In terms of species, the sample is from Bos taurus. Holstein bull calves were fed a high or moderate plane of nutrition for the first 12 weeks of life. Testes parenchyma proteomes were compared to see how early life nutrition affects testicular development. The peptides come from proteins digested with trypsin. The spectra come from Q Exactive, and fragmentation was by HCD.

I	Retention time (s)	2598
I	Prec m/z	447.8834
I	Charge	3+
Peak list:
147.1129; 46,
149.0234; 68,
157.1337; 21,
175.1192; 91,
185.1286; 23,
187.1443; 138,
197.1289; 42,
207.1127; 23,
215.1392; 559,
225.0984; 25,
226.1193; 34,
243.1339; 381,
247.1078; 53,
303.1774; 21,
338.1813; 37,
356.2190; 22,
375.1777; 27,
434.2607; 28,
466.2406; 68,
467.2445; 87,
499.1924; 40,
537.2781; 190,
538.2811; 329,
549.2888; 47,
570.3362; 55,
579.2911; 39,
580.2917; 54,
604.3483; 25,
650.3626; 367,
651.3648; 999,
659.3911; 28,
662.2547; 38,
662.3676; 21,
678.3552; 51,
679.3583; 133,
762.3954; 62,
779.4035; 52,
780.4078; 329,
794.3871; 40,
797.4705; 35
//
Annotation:
y1 +K	147.1129
y4 +SSL	434.2607
y5 +D	549.2888
y6 +L	662.3676
b4-H2O	499.1924
b5-H2O	662.2547
Peptide: EYSHYLDSSLK
Match confidence: 90%
Modified residues: none | Molecular formula: C60H88N14O21 | Calculated monoisotopic mass: 1340.6248 Da | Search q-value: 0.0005 | Source protein: DNA polymerase iota (POLI, Q4VE16) | Position in protein: 628-638 | Taxon: Bos taurus | Measured neutral mass: 1340.628 Da